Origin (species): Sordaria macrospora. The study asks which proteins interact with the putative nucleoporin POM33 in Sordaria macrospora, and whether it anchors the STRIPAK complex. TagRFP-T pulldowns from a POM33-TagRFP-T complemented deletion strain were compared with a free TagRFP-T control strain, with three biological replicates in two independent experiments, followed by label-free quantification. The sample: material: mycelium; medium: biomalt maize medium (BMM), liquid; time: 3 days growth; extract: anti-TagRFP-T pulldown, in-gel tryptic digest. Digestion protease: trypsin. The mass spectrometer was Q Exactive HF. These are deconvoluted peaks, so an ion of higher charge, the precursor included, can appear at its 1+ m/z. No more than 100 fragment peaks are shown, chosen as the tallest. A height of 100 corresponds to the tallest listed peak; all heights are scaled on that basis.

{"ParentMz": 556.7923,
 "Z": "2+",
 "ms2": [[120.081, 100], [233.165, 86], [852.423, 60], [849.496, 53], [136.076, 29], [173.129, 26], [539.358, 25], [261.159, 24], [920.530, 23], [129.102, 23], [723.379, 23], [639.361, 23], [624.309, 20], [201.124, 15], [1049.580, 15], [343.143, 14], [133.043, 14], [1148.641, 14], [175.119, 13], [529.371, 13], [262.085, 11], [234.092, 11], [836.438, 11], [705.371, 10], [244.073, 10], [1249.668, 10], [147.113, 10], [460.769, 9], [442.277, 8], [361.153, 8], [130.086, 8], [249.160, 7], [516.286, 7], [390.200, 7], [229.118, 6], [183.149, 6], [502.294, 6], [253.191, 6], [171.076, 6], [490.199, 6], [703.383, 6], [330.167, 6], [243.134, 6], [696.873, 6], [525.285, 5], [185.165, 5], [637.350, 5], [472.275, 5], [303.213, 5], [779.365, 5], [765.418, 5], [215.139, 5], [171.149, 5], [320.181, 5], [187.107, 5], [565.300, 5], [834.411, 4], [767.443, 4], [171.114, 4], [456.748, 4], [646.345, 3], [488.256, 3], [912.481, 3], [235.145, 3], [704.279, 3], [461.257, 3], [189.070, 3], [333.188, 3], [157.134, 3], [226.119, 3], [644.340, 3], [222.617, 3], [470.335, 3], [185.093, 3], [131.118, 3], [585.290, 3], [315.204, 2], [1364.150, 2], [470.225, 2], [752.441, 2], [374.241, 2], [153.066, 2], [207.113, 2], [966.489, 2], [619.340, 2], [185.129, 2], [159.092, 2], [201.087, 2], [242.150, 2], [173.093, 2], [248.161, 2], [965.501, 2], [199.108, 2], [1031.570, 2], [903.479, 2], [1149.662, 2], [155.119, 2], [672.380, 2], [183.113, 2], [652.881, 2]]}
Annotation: 120.081: immonium F, 136.076: immonium Y, 175.119: y1, 222.617: y4-NH3^2+, 233.165: a2, 261.159: b2, 333.188: y3, 390.200: b3, 624.309: y5, 705.371: y6-H2O, 723.379: y6, 834.411: b7-NH3, 852.423: y7, 965.501: y8
Leading candidate: FLEVYQASR, probability 99%
Molecular formula: C51H77N13O15
Error: +3.4 ppm
Bond coverage: 6 of 8
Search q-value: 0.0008